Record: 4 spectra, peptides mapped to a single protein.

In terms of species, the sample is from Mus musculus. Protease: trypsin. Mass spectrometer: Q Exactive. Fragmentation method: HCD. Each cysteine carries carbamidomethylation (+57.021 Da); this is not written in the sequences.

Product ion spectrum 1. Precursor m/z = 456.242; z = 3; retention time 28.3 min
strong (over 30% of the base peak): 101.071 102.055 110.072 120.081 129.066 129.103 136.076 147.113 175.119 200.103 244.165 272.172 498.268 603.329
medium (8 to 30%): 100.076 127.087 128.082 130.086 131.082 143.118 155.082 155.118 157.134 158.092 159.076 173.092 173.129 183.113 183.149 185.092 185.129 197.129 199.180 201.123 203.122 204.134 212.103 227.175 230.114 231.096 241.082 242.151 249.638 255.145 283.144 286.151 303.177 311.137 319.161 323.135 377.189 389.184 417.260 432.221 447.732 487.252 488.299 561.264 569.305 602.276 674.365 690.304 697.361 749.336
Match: GAALQQTQAPEPR
Estimated probability: 99%
Annotation: 175.12 = y1+, 272.17 = y2+, 498.27 = y4+, 249.64 = y4++, 697.36 = y6+, 129.07 = b2+, 200.10 = b3+, 569.31 = b6+, 158.09 = y1-NH3+, 255.15 = y2-NH3+, 101.07 = a2+, 102.06 = imm(E)

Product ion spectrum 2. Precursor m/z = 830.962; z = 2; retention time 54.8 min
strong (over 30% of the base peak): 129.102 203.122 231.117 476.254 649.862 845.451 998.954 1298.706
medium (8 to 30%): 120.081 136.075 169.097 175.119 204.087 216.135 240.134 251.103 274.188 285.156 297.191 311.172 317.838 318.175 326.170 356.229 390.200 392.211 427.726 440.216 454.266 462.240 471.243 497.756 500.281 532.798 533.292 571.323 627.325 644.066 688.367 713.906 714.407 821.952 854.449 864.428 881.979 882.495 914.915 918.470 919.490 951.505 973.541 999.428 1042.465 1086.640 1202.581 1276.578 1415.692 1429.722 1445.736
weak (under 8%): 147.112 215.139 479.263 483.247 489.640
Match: FSKPDLKPFTPEVR
Estimated probability: 99%
Annotation: 175.12 = y1+, 274.19 = y2+, 500.28 = y4+, 845.45 = y7+, 973.54 = y8+, 1086.64 = y9+, 1298.71 = y11+, 649.86 = y11++, 713.91 = y12++, 688.37 = b6+, 821.95 = precursor-H2O++, 326.17 = internal PDL, 454.27 = internal KPDL, 120.08 = imm(F), 714.41 = y12++ 13C

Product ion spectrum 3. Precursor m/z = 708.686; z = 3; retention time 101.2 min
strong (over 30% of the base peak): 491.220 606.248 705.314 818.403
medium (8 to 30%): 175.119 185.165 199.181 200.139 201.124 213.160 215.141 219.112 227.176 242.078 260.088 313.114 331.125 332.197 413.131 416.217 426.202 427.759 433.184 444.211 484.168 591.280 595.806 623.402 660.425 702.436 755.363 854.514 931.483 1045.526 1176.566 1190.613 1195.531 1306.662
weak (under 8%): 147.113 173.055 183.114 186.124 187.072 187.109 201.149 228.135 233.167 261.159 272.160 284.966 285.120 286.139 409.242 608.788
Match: GDSALFAVNGFNILVDGGSDR
Estimated probability: 99%
Annotation: 175.12 = y1+, 491.22 = y5+, 606.25 = y6+, 705.31 = y7+, 818.40 = y8+, 931.48 = y9+, 1045.53 = y10+, 173.06 = b2+, 260.09 = b3+, 331.13 = b4+, 444.21 = b5+, 591.28 = b6+, 1306.66 = b13+, 242.08 = b3-H2O+, 313.11 = b4-H2O+, 426.20 = b5-H2O+, 416.22 = a5+, 185.17 = internal LV-CO, 199.18 = internal IL-CO, 200.14 = internal NI-CO, 213.16 = internal LV, 219.11 = internal FA, 227.18 = internal IL, 228.14 = internal NI, 233.17 = internal LF-CO, 261.16 = internal LF, 272.16 = internal SAL, 332.20 = internal ALF, 433.18 = internal NGFN

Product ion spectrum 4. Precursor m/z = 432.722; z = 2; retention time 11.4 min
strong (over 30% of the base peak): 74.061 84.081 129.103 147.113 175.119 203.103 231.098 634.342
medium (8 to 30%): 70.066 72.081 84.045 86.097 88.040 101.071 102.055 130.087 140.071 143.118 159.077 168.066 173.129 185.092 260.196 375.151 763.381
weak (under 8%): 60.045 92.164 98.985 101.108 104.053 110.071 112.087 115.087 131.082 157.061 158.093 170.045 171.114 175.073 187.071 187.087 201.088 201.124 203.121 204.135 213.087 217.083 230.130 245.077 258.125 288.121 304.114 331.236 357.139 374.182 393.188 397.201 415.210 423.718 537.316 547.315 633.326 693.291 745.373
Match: TESSEALK
Estimated probability: 99%
Annotation: 147.11 = y1+, 260.20 = y2+, 331.24 = y3+, 547.32 = y5+, 634.34 = y6+, 763.38 = y7+, 231.10 = b2+, 129.10 = y1-H2O+, 130.09 = y1-NH3+, 745.37 = y7-H2O+, 213.09 = b2-H2O+, 74.06 = a1+, 203.10 = a2+, 423.72 = precursor-H2O++, 157.06 = internal SS-H2O, 175.07 = internal SS, 201.09 = internal EA, 217.08 = internal ES, 288.12 = internal SEA, 304.11 = internal ESS, 375.15 = internal SSEA, 60.05 = imm(S), 84.05 = imm(E-H2O), 84.08 = imm(K-NH3), 86.10 = imm(L/I), 101.11 = imm(K), 102.06 = imm(E)

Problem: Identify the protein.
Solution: Microtubule-associated protein 1A (Map1a, Q9QYR6).